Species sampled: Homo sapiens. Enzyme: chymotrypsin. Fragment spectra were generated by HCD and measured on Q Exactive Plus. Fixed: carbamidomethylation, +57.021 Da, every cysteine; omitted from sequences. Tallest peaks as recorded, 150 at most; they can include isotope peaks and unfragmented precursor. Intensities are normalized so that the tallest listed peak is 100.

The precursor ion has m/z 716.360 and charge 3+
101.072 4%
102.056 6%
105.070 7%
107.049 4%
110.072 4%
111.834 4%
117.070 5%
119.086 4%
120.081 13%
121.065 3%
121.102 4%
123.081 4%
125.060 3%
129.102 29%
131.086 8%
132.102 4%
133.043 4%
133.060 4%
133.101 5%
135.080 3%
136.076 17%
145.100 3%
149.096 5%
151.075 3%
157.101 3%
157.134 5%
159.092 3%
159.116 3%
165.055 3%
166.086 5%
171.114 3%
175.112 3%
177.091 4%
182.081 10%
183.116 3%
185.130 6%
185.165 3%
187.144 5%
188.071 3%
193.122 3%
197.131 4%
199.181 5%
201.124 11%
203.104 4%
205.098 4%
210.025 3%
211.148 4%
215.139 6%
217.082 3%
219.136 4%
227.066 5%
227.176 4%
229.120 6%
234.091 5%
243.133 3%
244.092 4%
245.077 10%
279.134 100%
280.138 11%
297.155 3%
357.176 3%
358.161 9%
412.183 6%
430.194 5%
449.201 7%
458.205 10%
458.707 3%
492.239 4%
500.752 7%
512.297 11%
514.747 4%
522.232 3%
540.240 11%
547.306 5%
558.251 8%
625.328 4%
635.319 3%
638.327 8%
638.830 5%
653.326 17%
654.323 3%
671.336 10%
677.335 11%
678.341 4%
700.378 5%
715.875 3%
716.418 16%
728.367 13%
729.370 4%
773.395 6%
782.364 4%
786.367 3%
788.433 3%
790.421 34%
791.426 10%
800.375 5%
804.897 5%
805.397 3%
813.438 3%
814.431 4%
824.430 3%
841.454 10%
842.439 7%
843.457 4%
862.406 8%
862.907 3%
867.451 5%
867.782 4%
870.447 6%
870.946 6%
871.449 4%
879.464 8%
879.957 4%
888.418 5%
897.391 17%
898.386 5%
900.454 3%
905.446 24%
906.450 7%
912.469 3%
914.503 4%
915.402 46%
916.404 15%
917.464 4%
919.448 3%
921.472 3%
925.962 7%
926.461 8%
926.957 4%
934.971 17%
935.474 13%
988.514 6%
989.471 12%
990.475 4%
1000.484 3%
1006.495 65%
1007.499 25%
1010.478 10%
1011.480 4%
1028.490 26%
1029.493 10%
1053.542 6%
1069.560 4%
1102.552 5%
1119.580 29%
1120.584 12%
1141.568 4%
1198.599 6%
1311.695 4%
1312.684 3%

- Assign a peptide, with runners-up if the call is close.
  - EGKDGAIEDIITDLRNQPY, probability 99%

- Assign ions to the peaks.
  - immonium Q, 101.072
- a1, 102.056
- immonium Y, 136.076
- int AI-CO, 157.134
- y1, 182.081
- int AI, 185.130
- int IT-CO, 187.144
- int II-CO, 199.181
- int DI-CO, 201.124
- int IT, 215.139
- int TD, 217.082
- int ED-H2O, 227.066
- int II, 227.176
- int DI, 229.120
- int IE, 243.133
- int DGA, 244.092
- int ED, 245.077
- y2, 279.134
- y2 iso1, 280.138
- b3-H2O, 297.155
- int DGAI, 357.176
- int IED, 358.161
- b4-H2O, 412.183
- b4, 430.194
- b9-H2O 2+, 449.201
- b9 2+, 458.205
- b9 2+ iso1, 458.707
- int LRNQ, 512.297
- b10 2+, 514.747
- b6-H2O, 540.240
- b6, 558.251
- b7-H2O, 653.326
- b7-H2O iso1, 654.323
- b7, 671.336
- y5, 677.335
- y5 iso1, 678.341
- y6-NH3, 773.395
- b8-H2O, 782.364
- y6, 790.421
- y6 iso1, 791.426
- b8, 800.375
- y7-NH3, 888.418
- b9-H2O, 897.391
- b9-H2O iso1, 898.386
- y7, 905.446
- y7 iso1, 906.450
- b9, 915.402
- b9 iso1, 916.404
- b17-H2O 2+, 925.962
- b17-NH3 2+, 926.461
- b17-NH3 2+ iso1, 926.957
- b17 2+, 934.971
- b17 2+ iso1, 935.474
- y8-NH3, 989.471
- y8-NH3 iso1, 990.475
- y8, 1006.495
- y8 iso1, 1007.499
- b10-H2O, 1010.478
- b10-H2O iso1, 1011.480
- b10, 1028.490
- b10 iso1, 1029.493
- y9-NH3, 1102.552
- y9, 1119.580
- y9 iso1, 1120.584
- b11, 1141.568